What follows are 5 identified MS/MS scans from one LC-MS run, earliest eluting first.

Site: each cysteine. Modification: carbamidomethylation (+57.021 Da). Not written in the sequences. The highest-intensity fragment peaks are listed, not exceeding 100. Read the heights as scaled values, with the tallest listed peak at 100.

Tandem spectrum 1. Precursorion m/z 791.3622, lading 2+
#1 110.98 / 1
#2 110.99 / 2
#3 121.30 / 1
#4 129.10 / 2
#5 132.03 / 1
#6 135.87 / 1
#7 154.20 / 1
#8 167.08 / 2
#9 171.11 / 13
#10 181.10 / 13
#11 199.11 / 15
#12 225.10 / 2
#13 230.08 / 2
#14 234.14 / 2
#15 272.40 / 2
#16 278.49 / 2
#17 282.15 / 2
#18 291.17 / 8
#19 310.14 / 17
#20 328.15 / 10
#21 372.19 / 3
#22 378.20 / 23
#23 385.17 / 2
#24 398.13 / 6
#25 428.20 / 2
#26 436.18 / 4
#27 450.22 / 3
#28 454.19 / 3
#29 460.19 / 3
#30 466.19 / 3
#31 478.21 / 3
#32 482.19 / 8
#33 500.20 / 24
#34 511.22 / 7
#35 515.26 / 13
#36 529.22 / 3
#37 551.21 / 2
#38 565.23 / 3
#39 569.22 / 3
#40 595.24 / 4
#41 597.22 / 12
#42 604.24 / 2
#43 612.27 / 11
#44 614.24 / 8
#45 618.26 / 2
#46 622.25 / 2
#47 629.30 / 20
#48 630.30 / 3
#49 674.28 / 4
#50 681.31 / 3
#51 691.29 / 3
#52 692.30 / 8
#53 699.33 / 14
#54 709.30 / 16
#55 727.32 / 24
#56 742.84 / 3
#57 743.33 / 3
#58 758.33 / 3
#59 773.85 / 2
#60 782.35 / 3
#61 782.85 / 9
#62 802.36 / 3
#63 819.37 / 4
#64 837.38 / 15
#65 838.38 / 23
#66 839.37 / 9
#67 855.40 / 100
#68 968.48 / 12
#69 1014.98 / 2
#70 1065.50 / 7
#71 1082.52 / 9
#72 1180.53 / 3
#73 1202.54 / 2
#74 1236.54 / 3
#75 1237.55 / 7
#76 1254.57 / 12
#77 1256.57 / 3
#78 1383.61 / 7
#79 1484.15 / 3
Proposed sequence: PTEGDNLPENHSGSK
Est. probability: 99%
Peak labels: 129.10 (y1-H2O), 171.11 (a2), 181.10 (b2-H2O), 199.11 (b2), 225.10 (HS internal), 230.08 (DN internal), 234.14 (y2), 291.17 (y3), 310.14 (b3-H2O), 328.15 (b3), 378.20 (y4), 385.17 (b4), 428.20 (y8²⁺), 478.21 (PENH internal), 482.19 (b5-H2O), 500.20 (b5), 515.26 (y5), 565.23 (PENHS internal), 597.22 (b6-NH3), 612.27 (y6-NH3), 614.24 (b6), 622.25 (PENHSG internal), 629.30 (y6), 699.33 (a7), 709.30 (b7-H2O), 727.32 (b7), 742.84 (y14²⁺), 758.33 (y7), 782.35 (parent-H2O²⁺), 782.85 (parent-NH3²⁺), 837.38 (y8-H2O), 838.38 (y8-NH3), 855.40 (y8), 968.48 (y9), 1065.50 (y10-NH3), 1082.52 (y10), 1180.53 (y11-NH3), 1236.54 (y12-H2O), 1237.55 (y12-NH3), 1254.57 (y12), 1383.61 (y13)

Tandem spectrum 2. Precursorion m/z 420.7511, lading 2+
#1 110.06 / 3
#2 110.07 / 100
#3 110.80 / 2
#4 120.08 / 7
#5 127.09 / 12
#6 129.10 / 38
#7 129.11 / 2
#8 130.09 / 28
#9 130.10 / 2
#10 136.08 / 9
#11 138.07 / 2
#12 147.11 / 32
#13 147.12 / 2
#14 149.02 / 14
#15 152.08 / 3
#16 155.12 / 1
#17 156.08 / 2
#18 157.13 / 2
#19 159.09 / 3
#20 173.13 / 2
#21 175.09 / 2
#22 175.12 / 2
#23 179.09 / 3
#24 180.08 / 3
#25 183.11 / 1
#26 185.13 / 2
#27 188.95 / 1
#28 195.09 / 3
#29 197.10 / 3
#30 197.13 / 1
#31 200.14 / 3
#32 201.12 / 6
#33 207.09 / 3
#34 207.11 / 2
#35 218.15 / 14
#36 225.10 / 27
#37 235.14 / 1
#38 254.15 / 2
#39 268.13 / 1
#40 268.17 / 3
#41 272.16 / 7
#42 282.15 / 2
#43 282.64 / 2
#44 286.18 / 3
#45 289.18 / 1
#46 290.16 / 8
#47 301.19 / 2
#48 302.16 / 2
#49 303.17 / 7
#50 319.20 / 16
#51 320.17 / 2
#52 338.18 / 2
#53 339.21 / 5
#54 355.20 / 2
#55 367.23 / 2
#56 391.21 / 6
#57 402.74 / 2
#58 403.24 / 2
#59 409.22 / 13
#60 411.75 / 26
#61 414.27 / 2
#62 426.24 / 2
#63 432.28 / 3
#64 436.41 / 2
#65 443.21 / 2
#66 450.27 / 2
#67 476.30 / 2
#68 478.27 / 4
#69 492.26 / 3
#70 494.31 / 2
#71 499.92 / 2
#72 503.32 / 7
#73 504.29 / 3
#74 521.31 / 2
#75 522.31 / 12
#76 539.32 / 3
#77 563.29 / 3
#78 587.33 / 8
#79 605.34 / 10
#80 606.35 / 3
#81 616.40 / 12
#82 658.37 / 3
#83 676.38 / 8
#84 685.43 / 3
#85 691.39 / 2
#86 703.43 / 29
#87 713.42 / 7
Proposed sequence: HSLALTAK
Est. probability: 99%
Peak labels: 110.07 (imm H), 129.10 (y1-H2O), 130.09 (y1-NH3), 147.11 (y1), 157.13 (LA-CO internal), 185.13 (LA internal), 197.10 (a2), 200.14 (y2-H2O), 201.12 (y2-NH3), 207.09 (b2-H2O), 218.15 (y2), 225.10 (b2), 254.15 (SLA-H2O internal), 268.17 (ALT-H2O internal), 272.16 (SLA internal), 286.18 (ALT internal), 301.19 (y3-H2O), 303.17 (b6-H2O²⁺), 319.20 (y3), 320.17 (b3-H2O), 338.18 (b3), 391.21 (b4-H2O), 409.22 (b4), 411.75 (parent-H2O²⁺), 414.27 (y4-H2O), 432.28 (y4), 494.31 (a5), 503.32 (y5), 504.29 (b5-H2O), 522.31 (b5), 605.34 (b6-H2O), 616.40 (y6), 676.38 (b7-H2O), 685.43 (y7-H2O), 703.43 (y7)

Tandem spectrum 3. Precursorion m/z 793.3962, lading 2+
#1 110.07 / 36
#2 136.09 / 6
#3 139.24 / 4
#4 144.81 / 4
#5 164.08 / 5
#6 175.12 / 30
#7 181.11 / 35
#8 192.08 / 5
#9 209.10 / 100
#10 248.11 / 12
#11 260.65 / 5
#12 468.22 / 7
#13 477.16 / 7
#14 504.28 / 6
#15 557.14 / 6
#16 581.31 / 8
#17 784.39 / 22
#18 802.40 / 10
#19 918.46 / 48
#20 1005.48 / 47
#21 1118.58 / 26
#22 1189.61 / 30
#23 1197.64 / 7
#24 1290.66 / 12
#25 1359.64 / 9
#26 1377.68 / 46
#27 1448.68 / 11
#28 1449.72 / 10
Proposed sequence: HASTALSPSTETLDR
Est. probability: 99%
Peak labels: 110.07 (imm H), 175.12 (y1), 181.11 (a2), 209.10 (b2), 468.22 (b5), 504.28 (y4), 581.31 (b6), 784.39 (parent-H2O²⁺), 918.46 (y8), 1005.48 (y9), 1118.58 (y10), 1189.61 (y11), 1290.66 (y12), 1377.68 (y13)

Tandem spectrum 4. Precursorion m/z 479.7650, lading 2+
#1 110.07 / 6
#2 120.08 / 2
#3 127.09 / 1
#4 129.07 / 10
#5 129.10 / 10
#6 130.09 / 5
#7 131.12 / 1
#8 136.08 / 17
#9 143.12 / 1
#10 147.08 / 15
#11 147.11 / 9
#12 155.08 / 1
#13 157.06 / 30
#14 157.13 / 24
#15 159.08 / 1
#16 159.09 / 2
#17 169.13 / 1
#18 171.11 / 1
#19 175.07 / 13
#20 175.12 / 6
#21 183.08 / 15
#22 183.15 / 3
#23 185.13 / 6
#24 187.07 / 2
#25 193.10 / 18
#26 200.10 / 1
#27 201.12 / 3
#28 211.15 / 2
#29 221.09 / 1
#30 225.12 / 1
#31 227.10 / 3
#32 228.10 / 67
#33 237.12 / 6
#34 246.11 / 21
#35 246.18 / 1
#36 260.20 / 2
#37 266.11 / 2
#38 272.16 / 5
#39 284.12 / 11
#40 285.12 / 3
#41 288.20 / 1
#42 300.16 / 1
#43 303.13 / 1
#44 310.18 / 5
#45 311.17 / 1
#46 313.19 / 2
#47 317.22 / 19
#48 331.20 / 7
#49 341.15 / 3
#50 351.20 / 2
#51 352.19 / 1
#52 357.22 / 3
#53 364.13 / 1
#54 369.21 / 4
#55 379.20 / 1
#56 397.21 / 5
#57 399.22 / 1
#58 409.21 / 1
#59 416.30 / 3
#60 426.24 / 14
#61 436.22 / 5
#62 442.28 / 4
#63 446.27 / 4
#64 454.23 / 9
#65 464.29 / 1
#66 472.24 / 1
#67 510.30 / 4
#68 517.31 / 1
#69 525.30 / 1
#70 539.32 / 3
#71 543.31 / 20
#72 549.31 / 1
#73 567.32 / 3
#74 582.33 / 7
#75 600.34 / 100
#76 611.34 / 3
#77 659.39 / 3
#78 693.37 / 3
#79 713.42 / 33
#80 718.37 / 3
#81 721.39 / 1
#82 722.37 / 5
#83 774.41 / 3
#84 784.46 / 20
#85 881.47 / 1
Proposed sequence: SSAIGPEGLK
Est. probability: 99%
Peak labels: 127.09 (GP-CO internal), 129.10 (y1-H2O), 130.09 (y1-NH3), 143.12 (IG-CO internal), 147.08 (a2), 147.11 (y1), 155.08 (GP internal), 157.06 (b2-H2O), 157.13 (AI-CO internal), 159.08 (SA internal), 171.11 (IG internal), 175.07 (b2), 185.13 (AI internal), 187.07 (EG internal), 227.10 (PE internal), 228.10 (b3-H2O), 246.11 (b3), 260.20 (y2), 266.11 (GPE-H2O internal), 272.16 (y5²⁺), 284.12 (GPE internal), 300.16 (EGL internal), 317.22 (y3), 341.15 (GPEG internal), 357.22 (y7²⁺), 397.21 (IGPE internal), 525.30 (y5-H2O), 543.31 (y5), 582.33 (y6-H2O), 600.34 (y6), 713.42 (y7), 784.46 (y8)

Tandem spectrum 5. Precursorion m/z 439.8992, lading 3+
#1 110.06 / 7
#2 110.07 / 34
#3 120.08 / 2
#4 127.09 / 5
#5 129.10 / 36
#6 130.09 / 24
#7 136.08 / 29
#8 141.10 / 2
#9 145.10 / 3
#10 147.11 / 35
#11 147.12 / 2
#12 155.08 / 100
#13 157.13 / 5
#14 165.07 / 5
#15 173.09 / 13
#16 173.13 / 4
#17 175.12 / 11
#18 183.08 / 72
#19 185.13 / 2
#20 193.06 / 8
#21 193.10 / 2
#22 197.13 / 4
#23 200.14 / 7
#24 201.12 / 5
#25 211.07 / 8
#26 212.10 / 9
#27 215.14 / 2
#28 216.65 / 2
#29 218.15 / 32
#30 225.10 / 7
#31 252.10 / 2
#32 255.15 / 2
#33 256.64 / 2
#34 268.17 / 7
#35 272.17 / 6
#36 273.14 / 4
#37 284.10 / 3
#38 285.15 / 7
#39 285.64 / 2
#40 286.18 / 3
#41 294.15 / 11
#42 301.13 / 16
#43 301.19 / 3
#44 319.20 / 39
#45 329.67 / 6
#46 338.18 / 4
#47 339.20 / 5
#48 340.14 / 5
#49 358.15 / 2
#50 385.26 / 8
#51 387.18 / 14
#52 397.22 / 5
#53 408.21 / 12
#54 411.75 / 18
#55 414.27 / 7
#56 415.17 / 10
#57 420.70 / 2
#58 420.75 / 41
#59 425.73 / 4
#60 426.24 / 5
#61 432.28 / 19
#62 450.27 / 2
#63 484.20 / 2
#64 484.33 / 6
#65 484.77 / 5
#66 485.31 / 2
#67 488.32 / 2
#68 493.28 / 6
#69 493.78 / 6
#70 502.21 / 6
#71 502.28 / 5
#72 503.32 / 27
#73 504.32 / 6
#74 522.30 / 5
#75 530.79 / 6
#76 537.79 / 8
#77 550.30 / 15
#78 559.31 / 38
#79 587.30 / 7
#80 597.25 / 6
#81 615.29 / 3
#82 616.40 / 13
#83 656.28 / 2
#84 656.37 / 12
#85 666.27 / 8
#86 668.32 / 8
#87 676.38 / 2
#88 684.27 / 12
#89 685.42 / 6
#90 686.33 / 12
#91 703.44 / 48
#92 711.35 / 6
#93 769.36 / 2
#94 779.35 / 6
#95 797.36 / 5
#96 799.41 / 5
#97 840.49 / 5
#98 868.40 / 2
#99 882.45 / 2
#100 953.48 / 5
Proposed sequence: EAGGYHSLALTAK
Est. probability: 99%
Peak labels: 110.07 (imm H), 129.10 (y1-H2O), 130.09 (y1-NH3), 136.08 (imm Y), 147.11 (y1), 157.13 (LA-CO internal), 173.09 (a2), 183.08 (b2-H2O), 185.13 (LA internal), 197.13 (LT-H2O internal), 200.14 (y2-H2O), 201.12 (y2-NH3), 215.14 (LT internal), 216.65 (y4²⁺), 218.15 (y2), 225.10 (HS internal), 268.17 (ALT-H2O internal), 273.14 (YH-CO internal), 286.18 (ALT internal), 301.13 (YH internal), 301.19 (y3-H2O), 319.20 (y3), 338.18 (HSL internal), 358.15 (GYH internal), 411.75 (y8-H2O²⁺), 414.27 (y4-H2O), 415.17 (GGYH internal), 420.75 (y8²⁺), 432.28 (y4), 485.31 (y5-H2O), 493.28 (y9-H2O²⁺), 493.78 (y9-H2O²⁺+i), 502.28 (y9²⁺), 503.32 (y5), 530.79 (y10²⁺), 550.30 (y11-H2O²⁺), 559.31 (y11²⁺), 597.25 (b6-H2O), 616.40 (y6), 684.27 (b7-H2O), 685.42 (y7-H2O), 703.44 (y7), 797.36 (b8-H2O), 840.49 (y8), 868.40 (b9-H2O)

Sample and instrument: The sample is from Homo sapiens. Fragmentation technique: HCD.